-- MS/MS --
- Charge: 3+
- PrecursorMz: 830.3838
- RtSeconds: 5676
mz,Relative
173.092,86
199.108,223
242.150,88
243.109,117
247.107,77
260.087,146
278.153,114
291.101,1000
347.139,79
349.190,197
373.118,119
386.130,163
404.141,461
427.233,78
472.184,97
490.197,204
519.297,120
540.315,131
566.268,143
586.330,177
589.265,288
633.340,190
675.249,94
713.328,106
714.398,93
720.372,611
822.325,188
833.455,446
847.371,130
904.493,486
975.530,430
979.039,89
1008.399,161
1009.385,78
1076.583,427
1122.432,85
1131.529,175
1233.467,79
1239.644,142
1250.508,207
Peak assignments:
173.092,int. TA
242.150,int. GLA
243.109,int. NQ
260.087,int. SGD
278.153,y2
349.190,y3
386.130,b5-H2O
404.141,b5
519.297,y5
633.340,y6
720.372,y7
822.325,b9
833.455,y8
904.493,y9
975.530,y10
1008.399,b10
1076.583,y11
1239.644,y12
1250.508,b12
Candidate: SGSGDPSSFWNQYTAALSNGLAMK (confidence 99%)
Modifications: none | Formula: C108H161N29O37S | Intensity explained: 57% | Cleavages seen: 13 of 23 | Protein match: Sal-like protein 1 (Sall1, Q9ER74) | Position in protein: 1224-1247 | Protein's organism: Mus musculus | Neutral mass: 2488.130 Da | Stretches of unproven order: S1-D5, P6-F9, N11-Q12, G20-L21, M23-K24

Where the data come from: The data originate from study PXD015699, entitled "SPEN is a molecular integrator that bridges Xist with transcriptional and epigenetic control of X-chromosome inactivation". The biological source of the sample is Mus musculus. The sample: material: nuclear extract; extract: GFP-trap immunoprecipitate. Proteolytic enzyme: trypsin. Peptides were fragmented with HCD and the spectra were recorded on Q Exactive HF-X.